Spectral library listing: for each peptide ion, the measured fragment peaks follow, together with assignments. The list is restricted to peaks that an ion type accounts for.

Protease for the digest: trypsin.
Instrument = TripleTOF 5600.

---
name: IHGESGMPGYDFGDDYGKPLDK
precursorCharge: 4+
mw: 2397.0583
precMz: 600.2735
peaks:
- [70.066, 93, "P immonium"]
- [86.097, 78, "L/I immonium"]
- [104.052, 70, "M immonium"]
- [120.081, 20, "F immonium"]
- [129.100, 43, "y1-H2O"]
- [136.075, 42, "Y immonium"]
- [147.111, 21, "y1"]
- [155.079, 25, "internal PG"]
- [228.131, 15, "y4-NH3²⁺"]
- [251.104, 17, "internal YD-CO"]
- [251.151, 16, "b2"]
- [262.137, 17, "y2"]
- [279.097, 15, "internal YD"]
- [326.169, 19, "internal PLD"]
- [336.114, 15, "internal GYD"]
- [433.179, 33, "internal PGYD"]
- [472.275, 73, "y4"]
- [554.272, 17, "y10²⁺"]
- [562.933, 70, "y15³⁺"]
- [581.268, 100, "b6"]
- [657.381, 36, "y6"]
- [712.296, 74, "b7"]
- [795.364, 38, "y14²⁺"]
- [820.446, 23, "y7"]
- [1107.504, 16, "y10"]
- [1254.608, 22, "y11"]
- [1369.650, 32, "y12"]
- [1532.725, 17, "y13"]
- [1686.784, 63, "y15"]
Reliability: high, 99%

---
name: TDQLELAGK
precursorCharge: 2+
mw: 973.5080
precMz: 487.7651
peaks:
- [74.062, 66, "a1"]
- [84.045, 25, "E-H2O immonium"]
- [86.097, 54, "L/I immonium"]
- [101.070, 71, "Q immonium"]
- [129.100, 49, "y1-H2O"]
- [147.113, 43, "y1"]
- [199.070, 16, "b2-H2O"]
- [204.133, 18, "y2"]
- [217.080, 100, "b2"]
- [275.168, 39, "y3"]
- [345.145, 18, "b3"]
- [388.259, 25, "y4"]
- [517.300, 27, "y5"]
- [630.375, 34, "y6"]
- [740.414, 36, "y7-H2O"]
- [741.403, 41, "y7-NH3"]
- [758.444, 33, "y7"]
- [974.505, 82, "p"]
Reliability: high, 99%